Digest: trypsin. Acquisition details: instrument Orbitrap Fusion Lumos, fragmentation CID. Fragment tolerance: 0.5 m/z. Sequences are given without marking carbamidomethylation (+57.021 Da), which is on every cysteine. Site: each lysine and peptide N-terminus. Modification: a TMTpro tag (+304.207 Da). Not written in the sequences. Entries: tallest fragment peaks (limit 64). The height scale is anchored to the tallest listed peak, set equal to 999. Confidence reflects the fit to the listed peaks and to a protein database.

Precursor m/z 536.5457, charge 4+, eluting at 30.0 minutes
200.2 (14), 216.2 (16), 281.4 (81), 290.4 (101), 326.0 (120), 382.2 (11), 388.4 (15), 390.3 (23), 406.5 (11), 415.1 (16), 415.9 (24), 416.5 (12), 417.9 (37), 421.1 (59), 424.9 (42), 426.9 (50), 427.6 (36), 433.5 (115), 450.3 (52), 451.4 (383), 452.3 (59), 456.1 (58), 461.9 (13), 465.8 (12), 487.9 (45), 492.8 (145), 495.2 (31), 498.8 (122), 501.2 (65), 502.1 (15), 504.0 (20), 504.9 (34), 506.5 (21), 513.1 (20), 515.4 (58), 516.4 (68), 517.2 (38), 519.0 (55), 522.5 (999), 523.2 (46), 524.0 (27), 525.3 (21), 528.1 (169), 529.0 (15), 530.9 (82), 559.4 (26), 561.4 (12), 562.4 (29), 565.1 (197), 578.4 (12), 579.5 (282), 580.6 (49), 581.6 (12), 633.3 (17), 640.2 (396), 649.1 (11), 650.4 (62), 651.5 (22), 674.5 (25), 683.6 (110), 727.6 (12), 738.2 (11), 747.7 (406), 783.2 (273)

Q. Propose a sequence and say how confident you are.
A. M(ox)RPGVACSVSQAQK 0.98

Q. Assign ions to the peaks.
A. y1 = 451.4; y2 = 579.5; y2^2+ = 290.4; y3 = 650.4; y3^2+ = 326.0; b9^2+ = 640.2; b10^2+ = 683.6; b11^2+ = 747.7; b12^2+ = 783.2; y2-NH3 = 562.4; y5^2+ or y1-H2O = 433.5; y2 13C = 580.6; y3 13C = 651.5

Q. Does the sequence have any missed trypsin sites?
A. Zero missed sites.

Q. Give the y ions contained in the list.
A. y1, y2 and y3.